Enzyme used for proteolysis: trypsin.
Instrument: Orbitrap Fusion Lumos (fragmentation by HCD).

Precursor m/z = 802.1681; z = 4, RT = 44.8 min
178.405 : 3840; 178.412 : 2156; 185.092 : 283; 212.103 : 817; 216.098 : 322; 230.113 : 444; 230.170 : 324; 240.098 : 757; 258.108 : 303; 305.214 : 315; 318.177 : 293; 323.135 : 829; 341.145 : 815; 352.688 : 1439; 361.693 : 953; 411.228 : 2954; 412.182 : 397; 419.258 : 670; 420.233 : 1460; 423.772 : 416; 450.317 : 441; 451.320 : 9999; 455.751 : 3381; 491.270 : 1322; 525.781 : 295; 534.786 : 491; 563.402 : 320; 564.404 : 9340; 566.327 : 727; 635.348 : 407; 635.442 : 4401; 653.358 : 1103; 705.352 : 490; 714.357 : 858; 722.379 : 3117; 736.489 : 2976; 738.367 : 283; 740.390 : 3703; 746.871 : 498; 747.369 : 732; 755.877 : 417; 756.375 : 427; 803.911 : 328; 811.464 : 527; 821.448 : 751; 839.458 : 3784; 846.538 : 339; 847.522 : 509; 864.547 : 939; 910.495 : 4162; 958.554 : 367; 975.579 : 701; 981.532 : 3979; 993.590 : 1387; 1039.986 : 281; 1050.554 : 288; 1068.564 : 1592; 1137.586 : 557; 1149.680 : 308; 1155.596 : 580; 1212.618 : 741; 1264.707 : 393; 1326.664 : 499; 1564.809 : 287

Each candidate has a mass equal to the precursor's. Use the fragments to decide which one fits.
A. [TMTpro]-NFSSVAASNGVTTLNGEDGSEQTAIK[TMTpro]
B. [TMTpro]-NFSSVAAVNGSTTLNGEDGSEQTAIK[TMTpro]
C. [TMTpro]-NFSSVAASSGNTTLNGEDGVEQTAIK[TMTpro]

[TMTpro]-NFSSVAASSGNTTLNGEDGVEQTAIK[TMTpro] (C). Count of matched b and y ions: 14 for A, 13 for B and 20 for C.

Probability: 99%
Fragment annotation: 451.320 [y1] | 564.404 [y2] | 635.442 [y3] | 736.489 [y4] | 864.547 [y5] | 993.590 [y6] | 1149.680 [y8] | 1264.707 [y9] | 1564.809 [y12] | 419.258 [b1] | 566.327 [b2] | 653.358 [b3] | 740.390 [b4] | 839.458 [b5] | 910.495 [b6] | 981.532 [b7] | 1068.564 [b8] | 1155.596 [b9] | 1212.618 [b10] | 1326.664 [b11] | 846.538 [y5-H2O] | 847.522 [y5-NH3] | 423.772 [y5-H2O++] | 975.579 [y6-H2O] | 635.348 [b3-H2O] | 722.379 [b4-H2O] | 821.448 [b5-H2O] | 1050.554 [b8-H2O] | 1137.586 [b9-H2O] | 811.464 [a5] | 212.103 [int QT-H2O] | 216.098 [int NT] | 230.113 [int QT] | 240.098 [int EQ-H2O] | 258.108 [int EQ] | 305.214 [tag ion]